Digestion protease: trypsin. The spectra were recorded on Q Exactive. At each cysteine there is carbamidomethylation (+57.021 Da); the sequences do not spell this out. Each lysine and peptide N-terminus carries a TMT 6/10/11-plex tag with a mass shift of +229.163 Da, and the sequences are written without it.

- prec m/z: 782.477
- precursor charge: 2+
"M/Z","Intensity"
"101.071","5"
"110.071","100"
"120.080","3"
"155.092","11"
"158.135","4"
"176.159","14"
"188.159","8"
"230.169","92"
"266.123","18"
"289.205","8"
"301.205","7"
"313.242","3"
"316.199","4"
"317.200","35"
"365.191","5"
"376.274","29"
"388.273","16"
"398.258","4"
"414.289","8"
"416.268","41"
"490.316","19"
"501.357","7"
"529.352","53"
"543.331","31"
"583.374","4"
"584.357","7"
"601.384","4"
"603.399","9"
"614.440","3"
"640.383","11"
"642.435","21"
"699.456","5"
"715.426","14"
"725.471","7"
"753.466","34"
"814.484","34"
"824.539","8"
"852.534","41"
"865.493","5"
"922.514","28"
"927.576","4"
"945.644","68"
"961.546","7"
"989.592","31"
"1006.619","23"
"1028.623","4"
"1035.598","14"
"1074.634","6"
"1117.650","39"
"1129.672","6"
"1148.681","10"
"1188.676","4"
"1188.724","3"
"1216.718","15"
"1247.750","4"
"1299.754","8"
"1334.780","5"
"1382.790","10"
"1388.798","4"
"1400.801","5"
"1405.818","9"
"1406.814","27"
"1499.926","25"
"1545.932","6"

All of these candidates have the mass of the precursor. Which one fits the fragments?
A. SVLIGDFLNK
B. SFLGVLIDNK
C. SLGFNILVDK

SVLIGDFLNK, option A. Matched b and y ions: 17 for A, 7 for B and 4 for C.

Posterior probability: 99%
What each peak is:
120.080	Imm-F
230.169	cleaved tag
289.205	a1
317.200	b1
376.274	y1
388.273	a2
398.258	b2-H2O
416.268	b2
490.316	y2
501.357	a3
529.352	b3
603.399	y3
614.440	a4
642.435	b4
699.456	b5
814.484	b6
865.493	y5
922.514	y6
961.546	b7
1035.598	y7
1074.634	b8
1148.681	y8
1188.676	b9
1247.750	y9